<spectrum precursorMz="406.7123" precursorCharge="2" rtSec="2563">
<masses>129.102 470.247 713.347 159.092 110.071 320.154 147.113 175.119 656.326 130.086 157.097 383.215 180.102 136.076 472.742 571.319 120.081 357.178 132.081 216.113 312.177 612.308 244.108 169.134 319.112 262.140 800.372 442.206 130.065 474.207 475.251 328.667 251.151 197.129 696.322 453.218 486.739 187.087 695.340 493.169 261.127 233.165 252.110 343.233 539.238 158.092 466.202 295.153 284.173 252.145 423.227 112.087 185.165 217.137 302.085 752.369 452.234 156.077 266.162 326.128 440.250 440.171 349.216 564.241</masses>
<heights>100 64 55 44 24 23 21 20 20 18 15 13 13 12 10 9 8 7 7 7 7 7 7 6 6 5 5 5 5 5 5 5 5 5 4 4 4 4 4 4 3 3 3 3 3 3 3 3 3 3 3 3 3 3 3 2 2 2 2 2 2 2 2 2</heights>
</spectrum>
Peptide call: VGWSAHR [confident]
Formula: C36H53N13O9
Calculated mass: 811.4089 Da
Matched intensity: 66%
Backbone bonds with an ion: 6 of 6
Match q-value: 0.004
Measured neutral mass: 811.410 Da
Cleavage: one end was not made by the enzyme
Residues the ladder does not order: none
What each peak is:
imm(H)	110.071
imm(R-NH3)	112.087
a2	129.102
b2	157.097
y1-NH3	158.092
imm(W)	159.092
y1	175.119
internal GW-CO	216.113
internal GW	244.108
y2-NH3	295.153
y2	312.177
y5-NH3 2+	320.154
y5 2+	328.667
y6 2+	357.178
y3	383.215
y4-H2O	452.234
y4-NH3	453.218
y4	470.247
y5	656.326
y6-H2O	695.340
y6-NH3	696.322
y6	713.347

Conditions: The sample material stems from Dehalobacter restrictus. The protein sample was treated with trypsin for digestion. Fragmentation was carried out by HCD, with Orbitrap Exploris 480 as the instrument.